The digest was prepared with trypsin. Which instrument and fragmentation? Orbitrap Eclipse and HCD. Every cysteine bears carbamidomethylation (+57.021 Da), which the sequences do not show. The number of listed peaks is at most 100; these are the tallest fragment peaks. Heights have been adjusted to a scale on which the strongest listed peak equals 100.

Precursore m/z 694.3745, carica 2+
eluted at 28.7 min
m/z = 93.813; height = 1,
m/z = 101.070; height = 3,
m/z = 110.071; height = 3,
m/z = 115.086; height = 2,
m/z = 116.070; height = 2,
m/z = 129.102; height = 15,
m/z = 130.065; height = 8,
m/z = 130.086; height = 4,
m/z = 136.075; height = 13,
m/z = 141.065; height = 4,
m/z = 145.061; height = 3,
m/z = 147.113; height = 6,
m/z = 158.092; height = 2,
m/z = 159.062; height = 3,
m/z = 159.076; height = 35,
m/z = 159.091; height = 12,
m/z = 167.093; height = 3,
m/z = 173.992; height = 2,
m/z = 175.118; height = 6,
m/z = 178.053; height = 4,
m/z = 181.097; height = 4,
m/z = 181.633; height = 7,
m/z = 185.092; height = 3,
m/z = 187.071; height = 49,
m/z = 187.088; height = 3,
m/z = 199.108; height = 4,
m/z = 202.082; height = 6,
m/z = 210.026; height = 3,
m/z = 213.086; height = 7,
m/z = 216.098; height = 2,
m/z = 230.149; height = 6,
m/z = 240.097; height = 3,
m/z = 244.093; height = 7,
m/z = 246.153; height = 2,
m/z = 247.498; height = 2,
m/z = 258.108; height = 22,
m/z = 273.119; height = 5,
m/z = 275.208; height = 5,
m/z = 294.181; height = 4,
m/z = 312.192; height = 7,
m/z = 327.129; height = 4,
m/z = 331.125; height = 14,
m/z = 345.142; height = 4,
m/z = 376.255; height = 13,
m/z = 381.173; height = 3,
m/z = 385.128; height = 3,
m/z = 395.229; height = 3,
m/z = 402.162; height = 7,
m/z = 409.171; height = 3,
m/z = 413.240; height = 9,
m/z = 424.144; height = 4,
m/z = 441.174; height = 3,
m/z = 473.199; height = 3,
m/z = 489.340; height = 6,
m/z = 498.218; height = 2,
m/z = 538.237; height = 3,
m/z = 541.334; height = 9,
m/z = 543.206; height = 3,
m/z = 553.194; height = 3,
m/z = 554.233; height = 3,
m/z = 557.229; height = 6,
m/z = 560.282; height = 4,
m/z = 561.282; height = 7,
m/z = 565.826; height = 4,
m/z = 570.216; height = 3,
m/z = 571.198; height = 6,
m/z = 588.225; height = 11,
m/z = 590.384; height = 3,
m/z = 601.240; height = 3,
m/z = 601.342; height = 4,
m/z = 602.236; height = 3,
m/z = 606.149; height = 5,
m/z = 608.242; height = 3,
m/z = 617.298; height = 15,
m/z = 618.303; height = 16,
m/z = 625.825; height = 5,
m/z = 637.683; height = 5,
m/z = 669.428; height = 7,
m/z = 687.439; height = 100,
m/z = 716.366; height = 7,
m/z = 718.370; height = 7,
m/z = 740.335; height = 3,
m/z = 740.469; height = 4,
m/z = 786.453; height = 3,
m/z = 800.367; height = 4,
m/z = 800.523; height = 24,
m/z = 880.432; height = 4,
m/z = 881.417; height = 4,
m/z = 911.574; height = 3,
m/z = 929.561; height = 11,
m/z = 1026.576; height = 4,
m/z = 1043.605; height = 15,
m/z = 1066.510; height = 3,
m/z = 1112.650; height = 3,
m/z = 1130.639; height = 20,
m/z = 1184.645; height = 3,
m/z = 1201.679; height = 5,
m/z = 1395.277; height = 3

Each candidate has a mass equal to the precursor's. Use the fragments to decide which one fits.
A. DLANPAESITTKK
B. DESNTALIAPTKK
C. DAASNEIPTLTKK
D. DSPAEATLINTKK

C, sequence DAASNEIPTLTKK.

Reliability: high, 99%
Matched peaks: 147.113 (y1), 275.208 (y2), 376.255 (y3), 489.340 (y4), 590.384 (y5), 687.439 (y6), 800.523 (y7), 929.561 (y8), 1043.605 (y9), 1130.639 (y10), 565.826 (y10^2), 1201.679 (y11), 601.342 (y11^2), 187.071 (b2), 258.108 (b3), 345.142 (b4), 588.225 (b6), 129.102 (y1-H2O), 130.086 (y1-NH3), 669.428 (y6-H2O), 1026.576 (y9-NH3), 1184.645 (y11-NH3), 240.097 (b3-H2O), 327.129 (b4-H2O), 441.174 (b5-H2O), 570.216 (b6-H2O), 571.198 (b6-NH3), 159.076 (a2), 181.097 (int PT-H2O), 199.108 (int PT), 202.082 (int SN), 216.098 (int NE-CO), 230.149 (int TK), 244.093 (int NE), 273.119 (int ASN), 294.181 (int IPT-H2O), 312.192 (int IPT), 331.125 (int SNE), 402.162 (int ASNE), 413.240 (int PTLT), 541.334 (int PTLTK)